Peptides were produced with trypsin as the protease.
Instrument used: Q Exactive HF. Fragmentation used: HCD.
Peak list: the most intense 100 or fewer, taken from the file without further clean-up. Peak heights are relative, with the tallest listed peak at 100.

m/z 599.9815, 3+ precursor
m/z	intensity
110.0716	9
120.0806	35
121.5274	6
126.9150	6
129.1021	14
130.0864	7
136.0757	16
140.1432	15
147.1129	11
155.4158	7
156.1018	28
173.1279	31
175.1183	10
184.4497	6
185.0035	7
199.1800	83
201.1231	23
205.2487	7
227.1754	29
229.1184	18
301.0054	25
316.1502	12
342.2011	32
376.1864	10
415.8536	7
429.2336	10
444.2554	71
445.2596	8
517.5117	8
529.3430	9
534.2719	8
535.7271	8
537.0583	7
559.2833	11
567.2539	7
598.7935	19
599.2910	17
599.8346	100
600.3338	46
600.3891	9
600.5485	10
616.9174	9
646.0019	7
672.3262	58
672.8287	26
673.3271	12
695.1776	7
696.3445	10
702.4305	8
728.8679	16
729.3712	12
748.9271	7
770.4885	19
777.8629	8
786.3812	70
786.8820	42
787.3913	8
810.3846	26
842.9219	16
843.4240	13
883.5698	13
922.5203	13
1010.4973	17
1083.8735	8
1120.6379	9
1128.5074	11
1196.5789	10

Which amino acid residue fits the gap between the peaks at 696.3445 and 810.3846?
The gap amounts to 114.0401; the matching residue is asparagine (N) at residue mass 114.0429.

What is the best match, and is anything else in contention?
LLDIFWK(+72.02)NHDPTAR
Chance of being right: 0.90

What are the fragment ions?
immonium H	110.0716
immonium F	120.0806
y1	175.1183
a2	199.1800
internal LD-CO	201.1231
b2	227.1754
internal LD	229.1184
b3	342.2011
internal DIF	376.1864
y4	444.2554
y4 iso1	445.2596
internal FWK(+72.02)	534.2719
y5	559.2833
internal K(+72.02)NHD	567.2539
y10²⁺	672.3262
y10²⁺ iso1	672.8287
y10²⁺ iso2	673.3271
y6	696.3445
y11²⁺	728.8679
y11²⁺ iso1	729.3712
y12-NH3²⁺	777.8629
y12²⁺	786.3812
y12²⁺ iso1	786.8820
y7	810.3846
y13²⁺	842.9219
y13²⁺ iso1	843.4240
y8	1010.4973
y9	1196.5789

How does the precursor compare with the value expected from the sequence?
From the calculated m/z, 599.9809, an error of +0.9 ppm follows.

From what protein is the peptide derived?
peptide-methionine (S)-S-oxide reductase (LOC113206672, A0A6J1SD96, Frankliniella occidentalis), residues 103 to 116; the same sequence is also encoded elsewhere (other genes: 1).